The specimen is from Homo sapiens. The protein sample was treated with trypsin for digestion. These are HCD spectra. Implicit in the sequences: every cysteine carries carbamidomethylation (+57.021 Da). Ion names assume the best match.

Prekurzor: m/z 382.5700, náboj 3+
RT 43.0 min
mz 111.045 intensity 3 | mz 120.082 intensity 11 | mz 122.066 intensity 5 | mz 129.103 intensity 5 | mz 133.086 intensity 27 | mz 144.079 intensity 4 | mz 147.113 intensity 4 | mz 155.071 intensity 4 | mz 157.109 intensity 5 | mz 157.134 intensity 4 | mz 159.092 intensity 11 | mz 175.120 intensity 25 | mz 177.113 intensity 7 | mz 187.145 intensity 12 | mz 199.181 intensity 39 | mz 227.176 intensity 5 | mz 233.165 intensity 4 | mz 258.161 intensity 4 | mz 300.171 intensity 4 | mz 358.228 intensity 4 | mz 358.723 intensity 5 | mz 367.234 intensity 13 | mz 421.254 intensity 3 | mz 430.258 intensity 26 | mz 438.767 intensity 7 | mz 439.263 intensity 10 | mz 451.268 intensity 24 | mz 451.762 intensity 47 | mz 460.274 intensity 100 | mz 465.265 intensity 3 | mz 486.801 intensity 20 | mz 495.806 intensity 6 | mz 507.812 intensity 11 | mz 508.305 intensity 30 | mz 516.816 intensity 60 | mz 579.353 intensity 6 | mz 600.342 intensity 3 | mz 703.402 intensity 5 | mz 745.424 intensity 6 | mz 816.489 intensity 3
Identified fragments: immonium F = 120.082 | y(1)-H2O+ = 157.109 | immonium W = 159.092 | y(1)+ = 175.120 | a(2)+ = 199.181 | b(2)+ = 227.176 | LW internal = 300.171 | y(5)-NH3++ = 358.723 | y(5)++ = 367.234 | y(6)-NH3++ = 451.762 | y(6)++ = 460.274 | y(7)-NH3++ = 508.305 | y(7)++ = 516.816
Potential peptides:
* LLWVFRRR	high, 85%
PTMs: none | Chemical formula: C55H88N18O9 | Calculated monoisotopic mass: 1144.6982 Da | Explained intensity: 62% | Bond coverage: 4 of 7 | Source protein: Leucine-rich repeat and immunoglobulin-like domain-containing nogo receptor-interacting protein 1 (LINGO1, Q96FE5) | Location: 377-384 | Species: Homo sapiens | Neutral mass: 1144.688 Da | Order taken from the database: V4-R7